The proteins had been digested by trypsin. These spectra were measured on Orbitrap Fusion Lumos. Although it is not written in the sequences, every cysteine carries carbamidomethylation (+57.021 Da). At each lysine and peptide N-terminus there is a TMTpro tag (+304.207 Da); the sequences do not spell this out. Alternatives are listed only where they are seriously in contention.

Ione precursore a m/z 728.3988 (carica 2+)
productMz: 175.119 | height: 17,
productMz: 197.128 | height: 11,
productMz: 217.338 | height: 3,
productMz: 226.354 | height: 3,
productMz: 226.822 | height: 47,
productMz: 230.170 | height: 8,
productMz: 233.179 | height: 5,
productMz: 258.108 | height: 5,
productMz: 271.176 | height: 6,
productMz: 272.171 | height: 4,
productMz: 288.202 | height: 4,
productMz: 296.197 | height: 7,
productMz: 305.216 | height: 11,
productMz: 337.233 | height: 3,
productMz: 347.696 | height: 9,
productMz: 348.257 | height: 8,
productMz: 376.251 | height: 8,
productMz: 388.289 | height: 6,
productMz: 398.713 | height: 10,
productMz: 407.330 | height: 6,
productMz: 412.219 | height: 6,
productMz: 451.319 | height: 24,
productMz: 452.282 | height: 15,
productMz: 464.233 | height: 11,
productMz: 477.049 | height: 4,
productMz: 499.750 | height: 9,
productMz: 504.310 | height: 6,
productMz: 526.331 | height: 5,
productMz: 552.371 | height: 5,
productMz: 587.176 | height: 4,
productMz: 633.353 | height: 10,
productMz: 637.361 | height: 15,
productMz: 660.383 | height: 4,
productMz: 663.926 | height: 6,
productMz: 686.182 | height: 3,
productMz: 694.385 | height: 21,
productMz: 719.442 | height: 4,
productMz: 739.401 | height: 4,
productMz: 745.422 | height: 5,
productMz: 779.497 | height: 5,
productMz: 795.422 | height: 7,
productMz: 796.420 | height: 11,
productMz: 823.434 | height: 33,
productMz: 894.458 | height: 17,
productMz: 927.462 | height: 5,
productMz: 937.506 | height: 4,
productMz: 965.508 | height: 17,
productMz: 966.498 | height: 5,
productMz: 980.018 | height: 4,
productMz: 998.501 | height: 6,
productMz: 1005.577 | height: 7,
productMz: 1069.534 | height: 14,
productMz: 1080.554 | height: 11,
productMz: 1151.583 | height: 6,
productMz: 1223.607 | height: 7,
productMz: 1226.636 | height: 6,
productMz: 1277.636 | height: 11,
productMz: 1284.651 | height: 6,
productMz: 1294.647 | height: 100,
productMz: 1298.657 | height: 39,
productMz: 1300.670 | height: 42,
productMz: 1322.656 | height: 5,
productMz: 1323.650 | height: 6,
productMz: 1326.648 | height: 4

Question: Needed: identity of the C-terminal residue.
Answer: It is arginine (R).

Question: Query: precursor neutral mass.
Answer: The m/z less the proton mass (1.00728), all multiplied by 2, is 1454.783 Da.

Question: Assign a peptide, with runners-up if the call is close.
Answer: AQEYMAAVIR
Match probability: 0.99

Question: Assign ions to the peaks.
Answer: 823.43 y7; 175.12 y1; 1069.53 b7; 796.42 b4; 305.22 whole tag; 1080.55 y9; 633.35 b3; 348.26 a1; 376.25 b1; 271.18 y2-NH3; 998.50 b6; 1151.58 b8-NH3; 504.31 b2; 927.46 b5; 288.20 y2; 660.38 y6

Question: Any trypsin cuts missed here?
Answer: None.

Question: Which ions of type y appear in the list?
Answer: y1, y2, y6, y7 and y9.

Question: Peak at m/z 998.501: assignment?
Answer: At m/z 998.501: b6, corresponding to the first 6 residues (AQEYMA), charge 1+.